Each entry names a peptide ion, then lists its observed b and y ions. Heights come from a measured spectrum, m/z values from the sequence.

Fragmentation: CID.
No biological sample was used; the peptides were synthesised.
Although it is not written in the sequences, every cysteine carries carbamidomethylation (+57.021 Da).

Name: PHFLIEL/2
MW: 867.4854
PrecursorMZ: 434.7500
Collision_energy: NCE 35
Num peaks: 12
132.1019 18 y1
235.1190 9 b2
261.1445 23 y2
304.6814 2 b5²⁺
369.2027 44 b6²⁺
374.2286 10 y3
382.1874 4 b3
487.3126 3 y4
495.2714 21 b4
608.3555 82 b5
634.3810 4 y5
737.3981 100 b6

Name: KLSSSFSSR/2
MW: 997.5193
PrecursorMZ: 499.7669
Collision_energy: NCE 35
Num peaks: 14
175.1190 5 y1
242.1863 11 b2
262.1510 2 y2
329.2183 2 b3
349.1830 4 y3
416.2504 2 b4
435.7194 2 y8²⁺
583.2834 9 y5
650.3508 2 b6
670.3155 15 y6
737.3828 1 b7
757.3475 100 y7
824.4149 3 b8
870.4316 60 y8

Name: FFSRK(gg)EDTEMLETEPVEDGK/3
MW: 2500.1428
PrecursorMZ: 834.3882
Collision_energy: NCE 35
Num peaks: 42
295.1441 2 b2
319.1612 4 y3
390.7112 2 b5²⁺
448.2038 5 y4
455.2325 2 b6²⁺
502.2326 1 y9²⁺
512.7460 2 b7²⁺
538.2772 3 b4
547.2722 2 y5
558.7746 1 y10²⁺
563.2698 4 b8²⁺
624.2949 4 y11²⁺
627.7911 14 b9²⁺
644.3250 70 y6
688.8162 2 y12²⁺
693.3113 28 b10²⁺
739.3400 6 y13²⁺
749.8534 100 b11²⁺
773.3676 33 y7
780.4152 2 b5
796.8535 16 y14²⁺
814.3747 61 b12²⁺
864.8985 18 b13²⁺
874.4153 56 y8
909.4577 5 b6
929.4198 72 b14²⁺
977.9462 1 b15²⁺
982.4437 1 y16²⁺
1003.4578 50 y9
1024.4846 9 b7
1027.4803 13 b16²⁺
1092.0017 9 b17²⁺
1104.0103 4 y18²⁺
1116.5419 23 y10
1125.5323 2 b8
1149.5151 12 b18²⁺
1178.0259 3 b19²⁺
1247.5824 8 y11
1254.5750 6 b9
1376.6250 1 y12
1385.6155 3 b10
1498.6995 2 b11

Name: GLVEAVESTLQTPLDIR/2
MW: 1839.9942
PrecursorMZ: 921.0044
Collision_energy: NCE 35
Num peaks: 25
288.2030 13 y2
403.2299 6 y3
470.2609 4 b5
516.3140 1 y4
569.3293 7 b6
613.3668 91 y5
686.3776 1 y12²⁺
698.3719 13 b7
714.4145 100 y6
785.4039 8 b8
786.4174 3 y14²⁺
842.4730 40 y7
886.4517 8 b9
955.5571 22 y8
999.5357 24 b10
1056.6047 12 y9
1127.5942 37 b11
1143.6368 20 y10
1228.6420 57 b12
1272.6794 14 y11
1371.7478 4 y12
1438.7788 5 b14
1442.7849 1 y13
1553.8058 5 b15
1666.8898 6 b16

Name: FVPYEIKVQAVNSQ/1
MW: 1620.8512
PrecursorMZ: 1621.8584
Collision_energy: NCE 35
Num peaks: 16
636.3028 5 b5
646.3155 1 y6
749.3868 20 b6
873.4789 23 y8
877.4818 12 b7
976.5502 84 b8
986.5629 19 y9
1104.6088 49 b9
1115.6055 8 y10
1175.6459 48 b10
1274.7144 94 b11
1278.6688 2 y11
1375.7216 100 y12
1388.7573 43 b12
1474.7900 2 y13
1475.7893 44 b13

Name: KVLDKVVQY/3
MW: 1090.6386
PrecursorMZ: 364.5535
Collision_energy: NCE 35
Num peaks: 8
182.0812 22 y1
228.1707 1 b2
292.6920 7 b5²⁺
310.1397 4 y2
341.2547 2 b3
342.2262 5 b6²⁺
391.7604 25 b7²⁺
456.2816 100 b4

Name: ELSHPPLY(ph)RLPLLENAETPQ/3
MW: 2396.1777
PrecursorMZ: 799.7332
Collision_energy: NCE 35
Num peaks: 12
244.1292 15 y2
345.1768 5 y3
643.8183 3 b10²⁺
659.2995 1 y6
748.8867 4 b12²⁺
774.4145 1 b7
788.3421 70 y7
869.9500 4 b14²⁺
926.9715 3 b15²⁺
962.4901 5 b16²⁺
1027.0114 30 b17²⁺
1077.5352 100 b18²⁺

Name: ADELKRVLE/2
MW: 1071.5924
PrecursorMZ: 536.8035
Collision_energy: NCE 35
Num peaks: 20
187.0713 19 b2
261.1445 12 y2
316.1139 33 b3
322.7081 11 y5²⁺
357.2007 4 b6²⁺
360.2129 2 y3
379.2502 39 y6²⁺
406.7349 9 b7²⁺
429.1980 14 b4
443.7715 100 y7²⁺
463.2769 89 b8²⁺
501.2849 33 y8²⁺
516.3140 53 y4
557.2930 4 b5
644.4090 65 y5
713.3940 14 b6
757.4930 39 y6
812.4625 26 b7
886.5356 12 y7
925.5466 7 b8

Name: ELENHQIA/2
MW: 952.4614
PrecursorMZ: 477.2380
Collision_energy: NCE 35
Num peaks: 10
203.1390 14 y2
243.1339 4 b2
356.1747 7 y6²⁺
376.1721 4 b6²⁺
432.7141 77 b7²⁺
468.2565 100 y4
582.2994 9 y5
711.3420 12 y6
751.3369 7 b6
864.4210 4 b7

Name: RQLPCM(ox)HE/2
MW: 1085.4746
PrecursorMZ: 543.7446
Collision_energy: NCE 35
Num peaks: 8
285.1670 53 b2
398.2510 100 b3
465.6940 82 y7²⁺
470.2180 47 b7²⁺
495.3038 6 b4
655.3344 18 b5
689.2382 82 y5
802.3698 41 b6